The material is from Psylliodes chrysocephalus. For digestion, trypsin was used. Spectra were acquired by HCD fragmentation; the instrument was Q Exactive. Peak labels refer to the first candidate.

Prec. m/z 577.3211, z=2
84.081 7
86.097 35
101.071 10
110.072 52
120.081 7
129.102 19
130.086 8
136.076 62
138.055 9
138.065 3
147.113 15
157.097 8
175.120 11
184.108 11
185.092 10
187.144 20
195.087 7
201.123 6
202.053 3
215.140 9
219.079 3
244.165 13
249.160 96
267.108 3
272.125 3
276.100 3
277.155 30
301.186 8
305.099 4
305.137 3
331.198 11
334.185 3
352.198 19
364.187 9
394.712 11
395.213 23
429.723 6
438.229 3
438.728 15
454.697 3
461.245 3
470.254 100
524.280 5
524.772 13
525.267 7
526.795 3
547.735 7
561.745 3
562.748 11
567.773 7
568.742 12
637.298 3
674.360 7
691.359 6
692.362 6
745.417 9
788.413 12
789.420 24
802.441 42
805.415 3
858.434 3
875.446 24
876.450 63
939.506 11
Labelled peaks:
- 175.120: y_1
- 745.417: y_7
- 802.441: y_8
- 939.506: y_9
- 470.254: y_9(2+)
- 526.795: y_10(2+)
- 215.140: b_2
- 352.198: b_3
- 461.245: y_9-H2O(2+)
- 334.185: b_3-H2O
- 187.144: a_2
- 86.097: imm L/I
- 110.072: imm H
Peptide call: TLHGAEVLGTR [0.99]
Modified residues: none
Formula: C49H84N16O16
Theoretical neutral mass: 1152.6251 Da
Mass error: +2.2 ppm
Matched intensity: 33%
Backbone bonds with an ion: 5 of 10
Order not fixed by the main ion series: A5-T10